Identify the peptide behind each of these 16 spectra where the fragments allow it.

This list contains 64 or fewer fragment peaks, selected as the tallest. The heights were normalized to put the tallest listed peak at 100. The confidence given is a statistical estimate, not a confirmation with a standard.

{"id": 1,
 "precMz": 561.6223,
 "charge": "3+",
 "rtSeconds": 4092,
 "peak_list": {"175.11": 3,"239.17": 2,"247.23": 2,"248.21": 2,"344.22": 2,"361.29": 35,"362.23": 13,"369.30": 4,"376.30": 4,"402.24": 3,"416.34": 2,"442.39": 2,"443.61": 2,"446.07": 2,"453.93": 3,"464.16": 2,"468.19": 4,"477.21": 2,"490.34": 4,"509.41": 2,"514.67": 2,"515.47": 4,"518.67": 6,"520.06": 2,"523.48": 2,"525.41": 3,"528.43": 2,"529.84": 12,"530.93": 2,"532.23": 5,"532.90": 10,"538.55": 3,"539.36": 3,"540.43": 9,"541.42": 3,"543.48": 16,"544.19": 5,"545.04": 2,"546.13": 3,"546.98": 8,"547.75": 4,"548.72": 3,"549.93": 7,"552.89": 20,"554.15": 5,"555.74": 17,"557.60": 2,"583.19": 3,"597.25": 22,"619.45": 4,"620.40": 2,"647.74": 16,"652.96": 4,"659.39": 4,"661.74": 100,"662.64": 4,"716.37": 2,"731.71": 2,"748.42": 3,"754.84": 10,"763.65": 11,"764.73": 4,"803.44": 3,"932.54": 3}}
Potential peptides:
#1 [TMT6plex]-RLYGTNEEEWR at M+1 - high, 95%
PTMs: a TMT 6/10/11-plex tag on the N-terminus | Backbone bonds with an ion: 5 of 10 | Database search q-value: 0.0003 | Source protein: Procathepsin L (Ctsl, P06797) | Species: Mus musculus
Interpreted peaks: 661.74 b9(2+); 361.29 y2; 597.25 b8(2+); 555.74 p-H2O(3+); 754.84 b10(2+); 490.34 y3; 619.45 y4; 748.42 y5; 175.11 y1; 344.22 y2-NH3; 620.40 y4 iso1

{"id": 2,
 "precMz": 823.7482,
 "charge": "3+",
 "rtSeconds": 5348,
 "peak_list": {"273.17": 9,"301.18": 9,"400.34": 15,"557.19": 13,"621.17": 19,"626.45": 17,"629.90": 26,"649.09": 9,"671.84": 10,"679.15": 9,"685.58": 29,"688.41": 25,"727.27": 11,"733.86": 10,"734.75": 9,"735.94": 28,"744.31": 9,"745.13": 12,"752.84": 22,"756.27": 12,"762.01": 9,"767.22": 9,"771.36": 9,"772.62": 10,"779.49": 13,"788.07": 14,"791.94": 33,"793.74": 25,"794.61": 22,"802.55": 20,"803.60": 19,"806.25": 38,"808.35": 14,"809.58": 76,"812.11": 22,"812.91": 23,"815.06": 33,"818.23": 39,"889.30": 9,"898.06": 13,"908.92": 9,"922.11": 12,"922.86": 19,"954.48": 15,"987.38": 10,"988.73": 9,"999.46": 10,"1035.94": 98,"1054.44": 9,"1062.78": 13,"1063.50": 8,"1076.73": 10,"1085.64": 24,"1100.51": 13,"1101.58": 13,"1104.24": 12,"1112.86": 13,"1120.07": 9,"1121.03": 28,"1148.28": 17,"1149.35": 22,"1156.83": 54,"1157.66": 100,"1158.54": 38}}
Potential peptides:
#1 [TMT6plex]-AVPEK[TMT6plex]EQETYC[Carbamidomethyl]IC[Carbamidomethyl]GNGR - very high, 99%
PTMs: a TMT 6/10/11-plex tag on the N-terminus, a TMT 6/10/11-plex tag on K5, carbamidomethylation on C11 and carbamidomethylation on C13 | Backbone bonds with an ion: 9 of 16 | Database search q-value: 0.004 | Source protein: Alpha-2-macroglobulin (A2M, Q7SIH1) | Species: Bos taurus
Interpreted peaks: 1035.94 y15(2+); 685.58 b8(2+); 735.94 b9(2+); 621.17 b7(2+); 1148.28 b16(2+); 626.45 b4; 400.34 b2; 1112.86 b6; 1100.51 y9; 1062.78 b14(2+); 999.46 y8; 301.18 b1; 679.15 y11(2+); 273.17 a1

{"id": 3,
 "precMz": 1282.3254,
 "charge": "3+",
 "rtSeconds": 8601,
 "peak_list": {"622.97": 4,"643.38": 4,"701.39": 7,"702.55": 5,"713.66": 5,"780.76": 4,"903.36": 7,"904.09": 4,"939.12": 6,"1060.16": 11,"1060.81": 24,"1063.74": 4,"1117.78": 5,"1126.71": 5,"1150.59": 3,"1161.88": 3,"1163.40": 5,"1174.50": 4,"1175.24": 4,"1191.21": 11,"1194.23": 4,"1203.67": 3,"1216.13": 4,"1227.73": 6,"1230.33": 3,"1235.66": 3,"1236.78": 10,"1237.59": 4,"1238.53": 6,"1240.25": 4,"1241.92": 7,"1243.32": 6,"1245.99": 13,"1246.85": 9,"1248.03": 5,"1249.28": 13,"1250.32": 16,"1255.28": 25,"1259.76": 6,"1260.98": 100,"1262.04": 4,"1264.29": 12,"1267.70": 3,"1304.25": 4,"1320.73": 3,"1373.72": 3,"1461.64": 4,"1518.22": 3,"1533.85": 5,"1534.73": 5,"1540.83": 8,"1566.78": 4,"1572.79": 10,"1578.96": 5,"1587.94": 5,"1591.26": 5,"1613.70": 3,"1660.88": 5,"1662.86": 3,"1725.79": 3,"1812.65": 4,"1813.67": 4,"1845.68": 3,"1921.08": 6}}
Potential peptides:
#1 [TMT6plex]-SAVLISSK[TMT6plex]PGC[Carbamidomethyl]FVAGADINM[Oxidation]LSSC[Carbamidomethyl]TTPQEATR at M+2 - moderate, 75%
#2 [TMT6plex]-SAVLISSK[TMT6plex]PGC[Carbamidomethyl]FVAGADIN[Deamidated]M[Oxidation]LSSC[Carbamidomethyl]TTPQEATR at M+1 - very low, 10%
The extra dalton could be deamidation or an isotope peak.
Source protein: Trifunctional enzyme subunit alpha, mitochondrial (Hadha, Q8BMS1) | Species: Mus musculus
Interpreted peaks (top candidate): 1060.16 b17(2+); 1540.83 b11-H2O; 701.39 y6; 903.36 y8; 1227.73 b8-NH3; 713.66 b5; 622.97 b8(2+); 1150.59 y10

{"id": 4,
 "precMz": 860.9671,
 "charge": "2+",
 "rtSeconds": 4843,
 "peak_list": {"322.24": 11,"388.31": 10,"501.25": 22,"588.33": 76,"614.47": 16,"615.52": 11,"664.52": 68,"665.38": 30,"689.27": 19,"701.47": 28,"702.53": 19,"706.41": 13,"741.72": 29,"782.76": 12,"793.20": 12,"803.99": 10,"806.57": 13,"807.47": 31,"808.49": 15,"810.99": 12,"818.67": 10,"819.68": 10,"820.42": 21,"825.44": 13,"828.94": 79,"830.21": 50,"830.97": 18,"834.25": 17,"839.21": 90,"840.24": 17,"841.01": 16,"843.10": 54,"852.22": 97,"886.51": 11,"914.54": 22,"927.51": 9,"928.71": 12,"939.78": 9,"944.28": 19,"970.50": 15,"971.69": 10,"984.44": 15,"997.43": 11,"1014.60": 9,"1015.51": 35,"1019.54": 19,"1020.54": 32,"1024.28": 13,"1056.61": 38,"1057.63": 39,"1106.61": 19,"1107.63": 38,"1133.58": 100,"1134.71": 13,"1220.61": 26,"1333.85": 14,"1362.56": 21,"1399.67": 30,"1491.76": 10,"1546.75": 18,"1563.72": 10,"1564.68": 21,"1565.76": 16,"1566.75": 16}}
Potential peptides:
#1 [TMT6plex]-SALLSPEEPPASHR at M+1 - very high, 99%
PTMs: a TMT 6/10/11-plex tag on the N-terminus | Backbone bonds with an ion: 6 of 13 | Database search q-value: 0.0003
Interpreted peaks: 664.52 y6; 1056.61 b8; 665.38 y6 iso1; 701.47 b5; 501.25 b3; 1106.61 y10; 1019.54 y9; 614.47 b4; 793.20 y7; 388.31 b2; 927.51 b7

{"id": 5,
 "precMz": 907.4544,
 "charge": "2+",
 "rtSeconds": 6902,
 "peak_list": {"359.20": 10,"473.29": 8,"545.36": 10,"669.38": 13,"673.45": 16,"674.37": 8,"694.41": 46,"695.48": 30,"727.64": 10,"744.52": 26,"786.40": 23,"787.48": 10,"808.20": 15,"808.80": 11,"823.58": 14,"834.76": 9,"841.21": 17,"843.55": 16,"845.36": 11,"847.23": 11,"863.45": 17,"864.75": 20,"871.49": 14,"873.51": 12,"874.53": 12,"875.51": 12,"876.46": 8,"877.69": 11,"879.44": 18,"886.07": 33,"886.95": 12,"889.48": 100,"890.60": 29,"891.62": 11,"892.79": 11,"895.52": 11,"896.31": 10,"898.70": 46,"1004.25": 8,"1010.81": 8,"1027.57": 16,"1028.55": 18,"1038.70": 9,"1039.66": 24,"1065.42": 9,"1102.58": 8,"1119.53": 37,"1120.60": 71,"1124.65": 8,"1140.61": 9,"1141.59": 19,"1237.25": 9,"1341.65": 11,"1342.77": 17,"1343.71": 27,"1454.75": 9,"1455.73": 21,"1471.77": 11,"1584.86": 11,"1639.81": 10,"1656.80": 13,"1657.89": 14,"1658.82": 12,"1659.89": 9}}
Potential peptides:
#1 [TMT6plex]-ENAEISMDVSLGYR at M+1 - very high, 99%
PTMs: a TMT 6/10/11-plex tag on the N-terminus | Backbone bonds with an ion: 6 of 13 | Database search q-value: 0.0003 | Source protein: Protein wntless homolog (Wls, Q6DID7) | Species: Mus musculus
Interpreted peaks: 694.41 y6; 1119.53 b8; 786.40 b5; 673.45 b4; 1027.57 y9; 873.51 b6; 787.48 b5 iso1; 359.20 b1; 1454.75 y13; 1140.61 y10; 473.29 b2; 1102.58 b8-NH3; 674.37 b4 iso1

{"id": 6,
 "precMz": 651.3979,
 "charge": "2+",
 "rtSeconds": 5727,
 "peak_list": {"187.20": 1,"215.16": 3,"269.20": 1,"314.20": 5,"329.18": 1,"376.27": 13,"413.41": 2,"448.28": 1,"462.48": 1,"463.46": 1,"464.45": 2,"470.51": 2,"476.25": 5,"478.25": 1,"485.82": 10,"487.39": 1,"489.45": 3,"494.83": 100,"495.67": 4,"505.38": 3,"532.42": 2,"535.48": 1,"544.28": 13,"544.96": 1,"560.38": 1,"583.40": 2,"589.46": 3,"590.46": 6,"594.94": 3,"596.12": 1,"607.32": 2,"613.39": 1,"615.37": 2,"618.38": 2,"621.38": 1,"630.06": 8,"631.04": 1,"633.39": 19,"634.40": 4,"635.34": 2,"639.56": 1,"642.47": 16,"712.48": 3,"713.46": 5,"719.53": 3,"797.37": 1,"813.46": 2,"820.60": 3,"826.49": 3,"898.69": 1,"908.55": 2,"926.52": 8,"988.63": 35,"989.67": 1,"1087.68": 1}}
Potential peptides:
#1 TLVPATETIK[TMT6plex] - very high, 99%
PTMs: a TMT 6/10/11-plex tag on K10 | Backbone bonds with an ion: 7 of 9 | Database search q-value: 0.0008 | Source protein: Prosaposin (Psap, Q61207) | Species: Mus musculus
Interpreted peaks: 494.83 y7(2+); 988.63 y7; 642.47 p-H2O(2+); 544.28 y8(2+); 376.27 y1; 485.82 y7-H2O(2+); 926.52 b9; 590.46 y3; 314.20 b3; 489.45 y2; 215.16 b2; 712.48 b7; 820.60 y5; 719.53 y4; 464.45 b5-H2O; 583.40 b6; 989.67 y7 iso1

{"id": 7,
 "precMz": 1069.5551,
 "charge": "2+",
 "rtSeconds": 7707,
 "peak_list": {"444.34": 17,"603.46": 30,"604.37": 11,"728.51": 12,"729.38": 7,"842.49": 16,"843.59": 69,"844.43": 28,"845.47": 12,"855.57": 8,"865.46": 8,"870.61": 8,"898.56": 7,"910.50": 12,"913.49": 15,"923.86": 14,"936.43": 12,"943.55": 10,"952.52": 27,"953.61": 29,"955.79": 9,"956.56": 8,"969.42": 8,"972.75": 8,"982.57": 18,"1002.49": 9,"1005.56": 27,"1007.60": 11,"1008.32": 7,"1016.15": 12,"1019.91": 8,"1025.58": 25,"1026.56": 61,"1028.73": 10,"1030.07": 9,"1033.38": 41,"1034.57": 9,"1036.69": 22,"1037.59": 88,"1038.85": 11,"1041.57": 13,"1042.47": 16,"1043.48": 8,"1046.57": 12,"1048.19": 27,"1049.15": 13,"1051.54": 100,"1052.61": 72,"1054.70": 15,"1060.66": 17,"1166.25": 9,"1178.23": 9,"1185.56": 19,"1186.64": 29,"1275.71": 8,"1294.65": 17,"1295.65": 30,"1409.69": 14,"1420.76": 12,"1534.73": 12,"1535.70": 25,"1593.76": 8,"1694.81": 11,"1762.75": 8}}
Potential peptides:
#1 [TMT6plex]-VDFHDVQDYADNIK[TMT6plex] at M+1 - low, 60%
#2 none of these - low, 40%
Interpreted peaks: 843.59 b5; 603.46 y3; 844.43 b5 iso1; 952.52 y6; 1185.56 b8; 444.34 b2; 1294.65 y9; 1409.69 y10; 728.51 b4; 1534.73 b11; 604.37 y3 iso1; 729.38 b4 iso1

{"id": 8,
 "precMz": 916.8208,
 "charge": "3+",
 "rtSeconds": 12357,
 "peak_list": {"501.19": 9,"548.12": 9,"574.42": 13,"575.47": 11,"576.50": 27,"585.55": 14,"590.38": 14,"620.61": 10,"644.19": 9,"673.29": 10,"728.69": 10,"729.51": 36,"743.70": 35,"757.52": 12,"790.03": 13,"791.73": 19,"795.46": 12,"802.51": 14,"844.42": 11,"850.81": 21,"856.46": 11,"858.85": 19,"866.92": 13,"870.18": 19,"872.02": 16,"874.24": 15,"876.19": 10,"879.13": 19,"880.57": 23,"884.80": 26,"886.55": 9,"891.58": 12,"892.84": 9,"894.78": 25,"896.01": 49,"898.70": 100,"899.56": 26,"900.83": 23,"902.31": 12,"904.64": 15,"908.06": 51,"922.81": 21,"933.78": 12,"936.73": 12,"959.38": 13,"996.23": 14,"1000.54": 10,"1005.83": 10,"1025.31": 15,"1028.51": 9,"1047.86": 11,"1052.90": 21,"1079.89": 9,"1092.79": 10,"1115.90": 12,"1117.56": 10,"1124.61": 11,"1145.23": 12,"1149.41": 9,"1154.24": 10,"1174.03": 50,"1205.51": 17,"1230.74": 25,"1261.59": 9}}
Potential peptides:
#1 [TMT6plex]-IANQC[Carbamidomethyl]M[Oxidation]DPSLQVQLFIEILNR at M+1 - very low, 35%
#2 [TMT6plex]-IAN[Deamidated]QC[Carbamidomethyl]M[Oxidation]DPSLQVQLFIEILNR - very low, 25%
#3 [TMT6plex]-IANQ[Deamidated]C[Carbamidomethyl]M[Oxidation]DPSLQVQLFIEILNR - very low, 5%
#4 none of these - very low, 35%
The extra dalton could be deamidation or an isotope peak.
Interpreted peaks (top candidate): 1174.03 b18(2+); 743.70 y12(2+); 922.81 b14(2+); 904.64 y7; 996.23 b15(2+); 757.52 y6; 886.55 y7-H2O; 644.19 y5

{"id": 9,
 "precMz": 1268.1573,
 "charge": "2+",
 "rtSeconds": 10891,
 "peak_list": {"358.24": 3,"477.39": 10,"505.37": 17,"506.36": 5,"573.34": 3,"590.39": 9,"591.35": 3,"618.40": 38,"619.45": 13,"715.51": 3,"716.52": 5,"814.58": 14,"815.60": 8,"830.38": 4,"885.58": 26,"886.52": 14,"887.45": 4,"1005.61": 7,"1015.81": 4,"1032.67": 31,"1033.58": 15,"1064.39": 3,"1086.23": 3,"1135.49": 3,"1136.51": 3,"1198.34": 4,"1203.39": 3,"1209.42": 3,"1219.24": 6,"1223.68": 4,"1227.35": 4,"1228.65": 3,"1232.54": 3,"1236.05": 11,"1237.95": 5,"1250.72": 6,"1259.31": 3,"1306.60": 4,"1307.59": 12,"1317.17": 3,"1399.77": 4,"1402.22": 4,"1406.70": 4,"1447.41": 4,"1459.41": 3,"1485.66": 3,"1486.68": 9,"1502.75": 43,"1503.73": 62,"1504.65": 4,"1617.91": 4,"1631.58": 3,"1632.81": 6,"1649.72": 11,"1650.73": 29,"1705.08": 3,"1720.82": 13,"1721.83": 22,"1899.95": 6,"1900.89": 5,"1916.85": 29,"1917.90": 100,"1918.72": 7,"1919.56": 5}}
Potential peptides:
#1 [TMT6plex]-QFLPVAFPVGNAFSYYQSNR at M+1 - very high, 99%
PTMs: a TMT 6/10/11-plex tag on the N-terminus | Backbone bonds with an ion: 11 of 19 | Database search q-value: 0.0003
Interpreted peaks: 1502.75 y13; 618.40 b3; 1032.67 b7; 1916.85 y17; 885.58 b6; 505.37 b2; 1033.58 b7 iso1; 886.52 b6 iso1; 814.58 b5; 619.45 b3 iso1; 1720.82 y15; 1649.72 y14; 477.39 a2; 590.39 a3; 815.60 b5 iso1; 1632.81 y14-NH3; 1899.95 y17-NH3; 506.36 b2 iso1; 1900.89 y17-NH3 iso1; 1306.60 y11; 1399.77 b11; 830.38 y6; 1617.91 b13; 1485.66 y13-NH3; 1064.39 y8; 1135.49 y9; 715.51 b4; 1228.65 b9; 1705.08 b14; 1232.54 y10-NH3

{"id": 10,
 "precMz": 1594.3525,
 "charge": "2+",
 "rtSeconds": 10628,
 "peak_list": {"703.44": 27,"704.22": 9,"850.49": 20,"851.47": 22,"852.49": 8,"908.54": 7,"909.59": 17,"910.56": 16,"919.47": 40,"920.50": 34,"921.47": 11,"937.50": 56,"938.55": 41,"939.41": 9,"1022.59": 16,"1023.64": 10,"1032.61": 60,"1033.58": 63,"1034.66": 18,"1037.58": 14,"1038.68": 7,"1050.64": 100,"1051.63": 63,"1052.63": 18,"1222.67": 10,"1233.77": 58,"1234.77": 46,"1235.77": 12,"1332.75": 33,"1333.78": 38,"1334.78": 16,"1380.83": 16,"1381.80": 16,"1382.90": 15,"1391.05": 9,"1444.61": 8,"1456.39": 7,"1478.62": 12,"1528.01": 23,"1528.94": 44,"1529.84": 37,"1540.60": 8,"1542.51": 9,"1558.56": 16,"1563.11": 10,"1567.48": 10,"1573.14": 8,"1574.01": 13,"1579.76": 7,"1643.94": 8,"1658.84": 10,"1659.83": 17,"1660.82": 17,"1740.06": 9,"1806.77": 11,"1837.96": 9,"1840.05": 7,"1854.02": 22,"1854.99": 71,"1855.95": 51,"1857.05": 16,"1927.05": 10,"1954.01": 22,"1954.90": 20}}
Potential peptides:
#1 [TMT6plex]-SGSLEFSIPGQPNDFFPVQVSFISK[TMT6plex] at M+2 - low, 50%
#2 [TMT6plex]-SGSLEFSIPGQPN[Deamidated]DFFPVQVSFISK[TMT6plex] at M+1 - very low, 35%
#3 [TMT6plex]-SGSLEFSIPGQ[Deamidated]PNDFFPVQVSFISK[TMT6plex] at M+1 - very low, 5%
The extra dalton could be deamidation or an isotope peak.
Source protein: Coatomer subunit delta (Arcn1, Q5XJY5) | Species: Mus musculus
Interpreted peaks (top candidate): 1050.64 b8; 1051.63 b8 iso1; 1032.61 b8-H2O; 1233.77 y9; 937.50 b7; 1234.77 y9 iso1; 938.55 b7 iso1; 919.47 b7-H2O; 1332.75 b11; 703.44 b5; 1528.01 y11; 1854.02 y14; 850.49 b6; 909.59 y6; 1381.80 y10 iso1; 1022.59 a8; 1380.83 y10; 1037.58 y7; 1658.84 b14; 1038.68 y7 iso1

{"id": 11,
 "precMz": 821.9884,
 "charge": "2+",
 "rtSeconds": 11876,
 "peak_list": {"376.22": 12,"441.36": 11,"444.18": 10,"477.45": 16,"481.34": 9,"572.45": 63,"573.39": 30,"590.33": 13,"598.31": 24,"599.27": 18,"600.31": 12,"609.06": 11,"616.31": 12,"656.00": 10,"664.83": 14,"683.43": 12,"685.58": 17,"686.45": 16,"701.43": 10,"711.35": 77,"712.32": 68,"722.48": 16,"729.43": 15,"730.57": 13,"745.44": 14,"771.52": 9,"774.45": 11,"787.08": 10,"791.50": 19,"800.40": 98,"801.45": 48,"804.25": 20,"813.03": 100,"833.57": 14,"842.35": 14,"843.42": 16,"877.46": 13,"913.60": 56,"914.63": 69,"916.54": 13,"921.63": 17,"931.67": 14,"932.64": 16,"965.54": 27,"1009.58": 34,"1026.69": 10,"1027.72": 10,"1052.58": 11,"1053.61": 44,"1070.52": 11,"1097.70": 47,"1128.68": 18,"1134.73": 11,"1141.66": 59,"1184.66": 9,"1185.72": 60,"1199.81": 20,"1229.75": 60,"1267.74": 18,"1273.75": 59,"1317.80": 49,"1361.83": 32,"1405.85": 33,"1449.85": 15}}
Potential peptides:
#1 VTEQDRAILQLK[TMT6plex] - very high, 99%
PTMs: a TMT 6/10/11-plex tag on K12 | Backbone bonds with an ion: 6 of 11 | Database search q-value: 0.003 | Source protein: Charged multivesicular body protein 6 (Chmp6, P0C0A3) | Species: Mus musculus
Interpreted peaks: 813.03 p-H2O(2+); 800.40 b7; 711.35 b6-H2O; 914.63 y6; 1185.72 y8; 913.60 b8; 801.45 b7 iso1; 1009.58 b9-NH3; 1267.74 b11; 729.43 b6; 376.22 y1; 1026.69 b9

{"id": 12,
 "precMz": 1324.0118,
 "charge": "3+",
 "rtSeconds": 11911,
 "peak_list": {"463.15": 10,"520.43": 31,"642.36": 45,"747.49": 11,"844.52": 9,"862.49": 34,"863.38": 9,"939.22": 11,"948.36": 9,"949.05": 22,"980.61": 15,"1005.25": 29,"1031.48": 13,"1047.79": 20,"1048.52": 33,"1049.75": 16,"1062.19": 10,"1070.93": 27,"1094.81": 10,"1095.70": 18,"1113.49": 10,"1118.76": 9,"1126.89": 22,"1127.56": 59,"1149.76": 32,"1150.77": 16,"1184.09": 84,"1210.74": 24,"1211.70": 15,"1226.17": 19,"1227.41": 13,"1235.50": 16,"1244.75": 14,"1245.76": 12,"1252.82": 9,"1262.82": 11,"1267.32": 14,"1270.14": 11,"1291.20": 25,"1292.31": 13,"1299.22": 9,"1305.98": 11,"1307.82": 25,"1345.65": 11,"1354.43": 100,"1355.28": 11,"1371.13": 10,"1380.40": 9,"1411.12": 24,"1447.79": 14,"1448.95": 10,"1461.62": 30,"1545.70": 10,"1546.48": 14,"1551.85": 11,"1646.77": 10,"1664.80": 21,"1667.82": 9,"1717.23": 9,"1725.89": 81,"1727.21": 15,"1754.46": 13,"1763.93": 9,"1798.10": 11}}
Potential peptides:
#1 [TMT6plex]-GLLEPQIDDPDSNLEEVIDEAN[Deamidated]ALTSVDNLGSK[TMT6plex] - moderate, 70%
#2 [TMT6plex]-GLLEPQIDDPDSN[Deamidated]LEEVIDEANALTSVDNLGSK[TMT6plex] - very low, 15%
#3 none of these - very low, 15%
The site of the modification is ambiguous.
Source protein: Endonuclease domain-containing 1 protein (Endod1, Q8C522) | Species: Mus musculus
Interpreted peaks (top candidate): 1354.43 b23(2+); 1725.89 b30(2+); 642.36 b4; 862.49 y6; 1048.52 y8; 1149.76 y9; 520.43 y3; 1461.62 b25(2+); 1307.82 b10; 1210.74 b9; 1664.80 y29(2+); 1047.79 b17(2+); 1226.17 b20(2+); 1095.70 b8; 1150.77 y9 iso1; 980.61 b7; 1211.70 b9 iso1; 1244.75 y10-H2O; 1754.46 b31(2+); 1245.76 y10-H2O iso1; 747.49 y5; 939.22 y16(2+); 1798.10 b32(2+); 1262.82 y10; 463.15 y2; 844.52 y6-H2O; 1763.93 y15; 1252.82 b21-H2O(2+); 863.38 y6 iso1

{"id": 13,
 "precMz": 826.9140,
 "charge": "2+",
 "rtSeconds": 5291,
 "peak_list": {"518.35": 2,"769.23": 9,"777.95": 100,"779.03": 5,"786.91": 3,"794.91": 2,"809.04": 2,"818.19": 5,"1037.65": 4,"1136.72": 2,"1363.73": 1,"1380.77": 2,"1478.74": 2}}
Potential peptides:
#1 [TMT6plex]-LVINGGNGT[Phospho]VEDR - moderate, 80%
#2 none of these - very low, 20%
Interpreted peaks: 777.95 p-H3PO4(2+); 818.19 p-H2O(2+); 1037.65 b9-H3PO4; 518.35 y4; 1136.72 b10-H3PO4; 1478.74 b12; 1380.77 b12-H3PO4; 1363.73 b11

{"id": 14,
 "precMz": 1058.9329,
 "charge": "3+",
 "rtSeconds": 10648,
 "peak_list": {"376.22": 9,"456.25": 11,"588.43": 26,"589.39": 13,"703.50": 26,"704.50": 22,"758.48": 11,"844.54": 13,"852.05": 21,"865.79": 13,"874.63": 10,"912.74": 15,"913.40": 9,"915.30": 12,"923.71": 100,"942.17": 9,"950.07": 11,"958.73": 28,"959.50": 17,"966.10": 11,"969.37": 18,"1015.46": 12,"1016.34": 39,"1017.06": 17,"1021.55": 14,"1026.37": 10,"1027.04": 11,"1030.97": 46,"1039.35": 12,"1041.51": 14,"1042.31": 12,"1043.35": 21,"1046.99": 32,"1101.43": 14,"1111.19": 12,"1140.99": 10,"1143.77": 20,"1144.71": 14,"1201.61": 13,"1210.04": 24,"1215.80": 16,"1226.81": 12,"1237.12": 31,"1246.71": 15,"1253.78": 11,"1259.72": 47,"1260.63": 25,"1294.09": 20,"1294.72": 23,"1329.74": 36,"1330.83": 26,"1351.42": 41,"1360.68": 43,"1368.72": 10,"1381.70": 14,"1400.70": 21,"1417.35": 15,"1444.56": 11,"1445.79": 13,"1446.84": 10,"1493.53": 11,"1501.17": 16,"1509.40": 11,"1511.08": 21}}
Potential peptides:
#1 [TMT6plex]-LISLTSALDDNK[TMT6plex]DGNIN[Deamidated]IDDLVK[TMT6plex] - very low, 30%
#2 [TMT6plex]-LISLTSALDDN[Deamidated]K[TMT6plex]DGNINIDDLVK[TMT6plex] - very low, 25%
#3 [TMT6plex]-LISLTSALDDNK[TMT6plex]DGNINIDDLVK[TMT6plex] at M+1 - very low, 20%
#4 [TMT6plex]-LISLTSALDDNK[TMT6plex]DGN[Deamidated]INIDDLVK[TMT6plex] - very low, 5%
#5 none of these - very low, 20%
Source protein: Mitochondrial proton/calcium exchanger protein (Letm1, Q9Z2I0) | Species: Mus musculus
Interpreted peaks (top candidate): 1259.72 y19(2+); 1360.68 y21(2+); 1016.34 y14(2+); 1237.12 b19(2+); 588.43 y3; 703.50 y4; 1330.83 y10; 1210.04 y18(2+); 1143.77 b9; 1144.71 b9 iso1; 865.79 b12(2+); 589.39 y3 iso1; 1445.79 y11; 844.54 b6; 1446.84 y11 iso1; 376.22 y1

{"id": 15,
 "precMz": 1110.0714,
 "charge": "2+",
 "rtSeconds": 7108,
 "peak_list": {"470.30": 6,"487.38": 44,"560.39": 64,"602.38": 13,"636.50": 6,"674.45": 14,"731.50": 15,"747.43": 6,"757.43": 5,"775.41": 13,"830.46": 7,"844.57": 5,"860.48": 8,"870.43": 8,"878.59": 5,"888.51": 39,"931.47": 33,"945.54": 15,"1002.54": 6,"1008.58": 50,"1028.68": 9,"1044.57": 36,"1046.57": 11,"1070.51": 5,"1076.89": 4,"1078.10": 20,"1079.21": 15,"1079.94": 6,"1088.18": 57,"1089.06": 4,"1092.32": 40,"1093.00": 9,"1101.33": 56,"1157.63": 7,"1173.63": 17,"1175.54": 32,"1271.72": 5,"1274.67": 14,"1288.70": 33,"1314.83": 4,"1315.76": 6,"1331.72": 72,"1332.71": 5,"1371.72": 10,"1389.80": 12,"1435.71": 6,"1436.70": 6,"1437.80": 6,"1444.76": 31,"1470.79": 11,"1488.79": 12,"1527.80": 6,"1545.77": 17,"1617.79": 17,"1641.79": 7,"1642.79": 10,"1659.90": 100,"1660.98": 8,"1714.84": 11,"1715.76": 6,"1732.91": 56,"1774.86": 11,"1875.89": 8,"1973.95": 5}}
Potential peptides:
#1 [TMT6plex]-NTDNTLGTEITVEDQLAR - very high, 99%
PTMs: a TMT 6/10/11-plex tag on the N-terminus | Backbone bonds with an ion: 15 of 17 | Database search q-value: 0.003 | Source protein: Non-selective voltage-gated ion channel VDAC1 (Vdac1, Q60932) | Species: Mus musculus
Interpreted peaks: 1659.90 y15; 1331.72 y12; 560.39 b3; 1101.33 p-H2O(2+); 1732.91 b14; 487.38 y4; 888.51 b6; 1044.57 y9; 1288.70 b10; 931.47 y8; 1175.54 b9; 1444.76 y13; 1617.79 b13; 1545.77 y14; 1173.63 y10; 731.50 y6; 945.54 b7; 1274.67 y11; 674.45 b4; 775.41 b5; 602.38 y5; 1389.80 b11; 1488.79 b12; 1774.86 y16; 1714.84 b14-H2O; 1046.57 b8; 1470.79 b12-H2O; 1642.79 y15-NH3; 1371.72 b11-H2O; 1028.68 b8-H2O; 1875.89 y17; 860.48 a6; 1660.98 y15 iso1; 870.43 b6-H2O; 1157.63 b9-H2O; 830.46 y7; 1641.79 y15-H2O; 1527.80 y14-H2O; 747.43 a5; 470.30 y4-NH3; 1271.72 b10-NH3; 757.43 b5-H2O; 1973.95 b16; 1332.71 y12 iso1; 1314.83 y12-NH3

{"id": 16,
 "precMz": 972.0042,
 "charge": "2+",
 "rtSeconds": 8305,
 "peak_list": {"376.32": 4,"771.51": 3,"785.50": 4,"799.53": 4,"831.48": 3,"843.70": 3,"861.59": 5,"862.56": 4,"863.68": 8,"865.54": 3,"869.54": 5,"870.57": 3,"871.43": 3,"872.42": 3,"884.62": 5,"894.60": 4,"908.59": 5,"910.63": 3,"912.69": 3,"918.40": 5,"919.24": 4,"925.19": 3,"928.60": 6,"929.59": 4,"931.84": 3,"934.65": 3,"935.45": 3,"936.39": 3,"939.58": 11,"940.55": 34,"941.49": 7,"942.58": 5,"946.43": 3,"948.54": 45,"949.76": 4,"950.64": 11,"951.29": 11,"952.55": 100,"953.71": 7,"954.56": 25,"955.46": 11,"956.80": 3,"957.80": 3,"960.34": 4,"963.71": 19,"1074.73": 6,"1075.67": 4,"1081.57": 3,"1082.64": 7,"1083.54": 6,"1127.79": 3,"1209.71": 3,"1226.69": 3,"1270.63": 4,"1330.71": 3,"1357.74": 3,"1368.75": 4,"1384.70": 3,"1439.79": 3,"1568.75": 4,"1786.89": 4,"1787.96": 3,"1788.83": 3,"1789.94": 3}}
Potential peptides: not identified

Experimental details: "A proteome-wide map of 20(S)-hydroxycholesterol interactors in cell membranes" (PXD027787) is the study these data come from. The origin of the sample is Mus musculus. The sample: strain: NIH3T3; material: cell lysate; extract: biotinylated 20(S)-hydroxycholesterol probe pulldown; method: TMT6plex labelling, real-time search. Peptides were produced with trypsin as the protease. Fragmentation mode: CID. Low-resolution MS/MS; allow 0.5 m/z on fragment masses.